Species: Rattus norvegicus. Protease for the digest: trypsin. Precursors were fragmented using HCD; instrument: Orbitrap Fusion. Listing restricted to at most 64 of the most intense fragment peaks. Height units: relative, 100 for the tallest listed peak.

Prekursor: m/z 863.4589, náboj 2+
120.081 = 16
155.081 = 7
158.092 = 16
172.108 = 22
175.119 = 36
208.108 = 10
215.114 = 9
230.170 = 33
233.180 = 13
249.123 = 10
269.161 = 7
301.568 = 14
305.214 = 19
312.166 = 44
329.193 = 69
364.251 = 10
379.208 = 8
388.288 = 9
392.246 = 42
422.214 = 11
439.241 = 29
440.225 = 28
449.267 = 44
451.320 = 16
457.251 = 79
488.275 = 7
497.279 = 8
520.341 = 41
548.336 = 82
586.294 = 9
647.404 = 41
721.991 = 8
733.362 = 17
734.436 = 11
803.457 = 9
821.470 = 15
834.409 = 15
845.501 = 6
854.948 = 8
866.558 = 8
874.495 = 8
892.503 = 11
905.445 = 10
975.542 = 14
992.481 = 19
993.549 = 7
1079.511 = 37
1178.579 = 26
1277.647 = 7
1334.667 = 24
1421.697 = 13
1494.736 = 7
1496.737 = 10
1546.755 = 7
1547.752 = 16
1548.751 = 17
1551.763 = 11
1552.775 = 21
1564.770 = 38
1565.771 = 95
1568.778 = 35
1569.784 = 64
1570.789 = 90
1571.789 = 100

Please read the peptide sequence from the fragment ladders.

With m/z 863.4589 and charge 2+, the precursor has a neutral mass of 1724.903 Da.

Stepping through the y ions from the C-terminus, beginning from water plus a proton (19.018):
y1 175.119: +156.101 = R
y3 329.193: +154.074 = a mass that would fit G + P
y4 457.251: +128.058 = Q
y5 586.294: +129.043 = E
y6 733.362: +147.068 = F
y7 834.409: +101.047 = T
y8 905.445: +71.036 = A
y9 992.481: +87.036 = S
y10 1079.511: +87.030 = S
y11 1178.579: +99.068 = V
y12 1277.647: +99.068 = V
y13 1334.667: +57.020 = G
MH+ - last y ion: 391.24 = S with the terminal +304.21

b series (read from the N-terminus; start 1.007, a proton):
b1 392.246: +391.239 = S with the terminal +304.21
b2 449.267: +57.021 = G
b3 548.336: +99.069 = V
b4 647.404: +99.068 = V
b5 734.436: +87.032 = S
b6 821.470: +87.034 = S
b7 892.503: +71.033 = A
b8 993.549: +101.046 = T

So far the sequence reads [TMTpro]-SGVVSSATFEQ<gap 154.074>R, with masses in place of the unread parts.

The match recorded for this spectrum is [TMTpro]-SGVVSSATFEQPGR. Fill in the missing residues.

Gap 154.074 -> PG (154.074)
The peptide's calculated mass is 1724.902 Da.

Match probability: 99%
Assignments: 548.336 is b3+; 457.251 is y4+; 329.193 is y3+; 449.267 is b2+; 312.166 is y3-NH3+; 392.246 is b1+; 647.404 is b4+; 520.341 is a3+; 1079.511 is y10+; 175.119 is y1+; 439.241 is y4-H2O+; 440.225 is y4-NH3+; 1178.579 is y11+; 1334.667 is y13+; 305.214 is cleaved tag; 992.481 is y9+; 733.362 is y6+; 120.081 is imm F; 158.092 is y1-NH3+; 834.409 is y7+; 821.470 is b6+; 975.542 is b8-H2O+; 892.503 is b7+; 734.436 is b5+; 364.251 is a1+; 905.445 is y8+; 249.123 is int(TF); 803.457 is b6-H2O+; 215.114 is y2-NH3+; 586.294 is y5+; 854.948 is parent-NH3++; 874.495 is b7-H2O+; 155.081 is int(PG); 993.549 is b8+; 1277.647 is y12+